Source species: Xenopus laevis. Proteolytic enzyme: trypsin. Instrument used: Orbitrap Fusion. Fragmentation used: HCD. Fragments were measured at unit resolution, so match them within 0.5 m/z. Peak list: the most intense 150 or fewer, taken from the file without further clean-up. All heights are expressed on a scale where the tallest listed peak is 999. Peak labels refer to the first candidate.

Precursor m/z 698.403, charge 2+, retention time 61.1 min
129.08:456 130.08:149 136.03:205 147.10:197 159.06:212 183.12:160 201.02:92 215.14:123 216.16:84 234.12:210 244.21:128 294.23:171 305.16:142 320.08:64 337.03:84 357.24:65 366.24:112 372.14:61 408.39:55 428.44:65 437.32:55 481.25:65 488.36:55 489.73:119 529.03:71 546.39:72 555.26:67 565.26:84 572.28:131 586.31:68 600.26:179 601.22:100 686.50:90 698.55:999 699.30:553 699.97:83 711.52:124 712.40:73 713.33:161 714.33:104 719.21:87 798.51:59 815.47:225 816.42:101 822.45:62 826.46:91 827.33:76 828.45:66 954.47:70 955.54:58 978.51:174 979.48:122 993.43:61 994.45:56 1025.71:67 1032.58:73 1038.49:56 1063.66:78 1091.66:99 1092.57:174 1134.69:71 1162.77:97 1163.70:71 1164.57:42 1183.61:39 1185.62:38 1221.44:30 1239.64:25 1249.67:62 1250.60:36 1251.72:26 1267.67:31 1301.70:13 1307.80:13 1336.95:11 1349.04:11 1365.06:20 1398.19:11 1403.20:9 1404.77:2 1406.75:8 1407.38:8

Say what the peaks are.
y1 (147.10), y2 (234.12), y3 (305.16), y11 (1239.64), b6 (686.50), b7 (815.47), b7++ (408.39), b8 (978.51), b8++ (489.73), b9 (1091.66), b9++ (546.39), b10 (1162.77), b11 (1249.67), b7-NH3 (798.51), a1 (129.08), a9 (1063.66), a10 (1134.69), imm(Y) (136.03), b7 isotope (816.42), b8 isotope (979.48), b10 isotope (1163.70), b11 isotope (1250.60)

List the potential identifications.
RLGFLVEYIASK
Match confidence: very strong
Could also be: n/a

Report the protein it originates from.
Glutamine--tRNA ligase (XELAEV_18025932mg, A0A974HMJ7), residues 67 to 78 (shared; other genes: 3).